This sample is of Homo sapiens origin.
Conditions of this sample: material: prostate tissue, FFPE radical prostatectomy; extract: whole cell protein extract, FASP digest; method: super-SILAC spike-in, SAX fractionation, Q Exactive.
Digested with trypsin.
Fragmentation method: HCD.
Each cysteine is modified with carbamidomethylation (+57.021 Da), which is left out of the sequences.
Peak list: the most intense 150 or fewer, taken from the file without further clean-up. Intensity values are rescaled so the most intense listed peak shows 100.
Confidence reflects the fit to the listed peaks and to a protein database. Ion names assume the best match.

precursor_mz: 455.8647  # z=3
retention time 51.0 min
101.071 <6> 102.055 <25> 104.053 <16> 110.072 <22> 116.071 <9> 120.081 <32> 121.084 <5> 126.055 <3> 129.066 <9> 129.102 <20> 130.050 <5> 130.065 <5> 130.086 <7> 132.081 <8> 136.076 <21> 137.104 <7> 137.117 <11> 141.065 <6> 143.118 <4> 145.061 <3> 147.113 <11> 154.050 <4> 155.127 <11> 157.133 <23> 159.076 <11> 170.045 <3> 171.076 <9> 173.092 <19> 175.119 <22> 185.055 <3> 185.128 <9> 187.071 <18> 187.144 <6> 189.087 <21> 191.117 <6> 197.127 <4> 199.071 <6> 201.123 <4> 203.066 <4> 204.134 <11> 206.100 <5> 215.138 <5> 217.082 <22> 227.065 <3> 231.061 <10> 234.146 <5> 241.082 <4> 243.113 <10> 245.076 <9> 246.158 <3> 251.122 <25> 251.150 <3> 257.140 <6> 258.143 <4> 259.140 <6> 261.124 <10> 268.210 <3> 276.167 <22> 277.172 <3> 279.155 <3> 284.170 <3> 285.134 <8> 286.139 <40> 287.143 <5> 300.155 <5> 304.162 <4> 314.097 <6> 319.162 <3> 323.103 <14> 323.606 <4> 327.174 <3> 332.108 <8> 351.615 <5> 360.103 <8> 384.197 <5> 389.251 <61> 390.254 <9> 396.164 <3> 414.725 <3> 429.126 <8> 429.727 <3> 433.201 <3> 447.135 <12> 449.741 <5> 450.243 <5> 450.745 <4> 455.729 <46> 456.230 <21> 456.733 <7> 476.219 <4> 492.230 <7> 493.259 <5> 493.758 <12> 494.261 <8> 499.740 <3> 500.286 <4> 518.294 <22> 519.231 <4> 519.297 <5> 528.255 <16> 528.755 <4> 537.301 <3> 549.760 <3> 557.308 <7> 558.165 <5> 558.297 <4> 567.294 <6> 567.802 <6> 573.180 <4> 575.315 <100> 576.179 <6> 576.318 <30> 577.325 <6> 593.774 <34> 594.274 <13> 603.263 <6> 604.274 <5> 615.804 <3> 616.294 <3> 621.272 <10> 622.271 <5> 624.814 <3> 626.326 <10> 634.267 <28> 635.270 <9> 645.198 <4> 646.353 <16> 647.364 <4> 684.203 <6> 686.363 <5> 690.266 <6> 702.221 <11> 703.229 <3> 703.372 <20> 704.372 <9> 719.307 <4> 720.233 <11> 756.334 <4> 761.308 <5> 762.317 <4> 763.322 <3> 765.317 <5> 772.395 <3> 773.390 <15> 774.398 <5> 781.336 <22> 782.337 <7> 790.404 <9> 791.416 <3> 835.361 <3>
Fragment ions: 102.055 -> E immonium; 175.119 -> y_1; 189.087 -> a_2; 199.071 -> b_2-H2O; 217.082 -> b_2; 259.140 -> y_2-NH3; 276.167 -> y_2; 277.172 -> y_2 M+1; 279.155 -> y_5-H2O++; 300.155 -> int. GEL; 314.097 -> b_3-H2O; 332.108 -> b_3; 360.103 -> int. EDD; 389.251 -> y_3; 390.254 -> y_3 M+1; 429.126 -> b_4-H2O; 447.135 -> b_4; 500.286 -> y_4-H2O; 518.294 -> y_4; 519.297 -> y_4 M+1; 557.308 -> y_5-H2O; 558.165 -> b_5-H2O; 575.315 -> y_5; 576.179 -> b_5; 576.318 -> y_5 M+1; 577.325 -> y_5 M+2; 645.198 -> b_6-H2O; 646.353 -> y_6; 702.221 -> b_7-H2O; 703.229 -> b_7-H2O M+1; 703.372 -> y_7; 704.372 -> y_7 M+1; 720.233 -> b_7; 772.395 -> y_8-H2O; 790.404 -> y_8
Likeliest peptide: SEDDESGAGELTR
Confidence: high, 99%
Modified residues: none; Monoisotopic mass: 1364.5692 Da; Explained intensity: 35%; Cleavages seen: 11 of 12; Protein match: DNA replication licensing factor MCM7 (MCM7, P33993); Residues: 309-321; Taxon: Homo sapiens; Precursor neutral mass: 1364.572 Da; Order not shown by the fragments: S1-E2